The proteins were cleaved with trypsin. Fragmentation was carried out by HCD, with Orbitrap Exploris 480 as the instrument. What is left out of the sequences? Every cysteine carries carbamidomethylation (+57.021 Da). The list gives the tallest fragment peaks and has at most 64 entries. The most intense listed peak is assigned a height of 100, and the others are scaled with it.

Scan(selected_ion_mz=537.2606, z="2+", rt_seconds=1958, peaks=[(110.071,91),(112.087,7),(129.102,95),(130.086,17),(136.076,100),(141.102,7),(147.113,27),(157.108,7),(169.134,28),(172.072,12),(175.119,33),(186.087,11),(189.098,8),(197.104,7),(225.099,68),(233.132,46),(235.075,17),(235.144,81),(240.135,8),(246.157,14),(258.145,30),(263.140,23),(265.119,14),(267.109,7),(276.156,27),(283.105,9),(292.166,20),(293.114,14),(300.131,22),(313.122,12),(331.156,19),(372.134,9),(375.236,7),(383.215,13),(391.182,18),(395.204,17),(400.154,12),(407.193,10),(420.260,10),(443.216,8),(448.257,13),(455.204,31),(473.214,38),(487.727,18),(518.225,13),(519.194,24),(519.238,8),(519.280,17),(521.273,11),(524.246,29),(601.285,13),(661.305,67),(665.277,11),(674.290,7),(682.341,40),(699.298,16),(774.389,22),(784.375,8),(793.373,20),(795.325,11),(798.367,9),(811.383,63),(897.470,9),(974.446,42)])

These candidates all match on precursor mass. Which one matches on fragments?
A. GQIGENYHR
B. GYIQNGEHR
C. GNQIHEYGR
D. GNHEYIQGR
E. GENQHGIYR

Answer: C

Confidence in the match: 95%
Identified fragments:
110.071	imm(H)
112.087	imm(R-NH3)
136.076	imm(Y)
157.108	y1-H2O
172.072	b2
175.119	y1
283.105	b3-NH3
300.131	b3
331.156	y5++
395.204	y3
443.216	y7-NH3++
524.246	y4
661.305	y5
774.389	y6
Probably co-isolated: VYEYKDEK, charge 2, m/z 537.26; its peaks: y1 147.113, b2 263.140, y2 276.156, y3 391.182, y4 519.280, y5 682.341, b6 798.367, y6 811.383, y7 974.446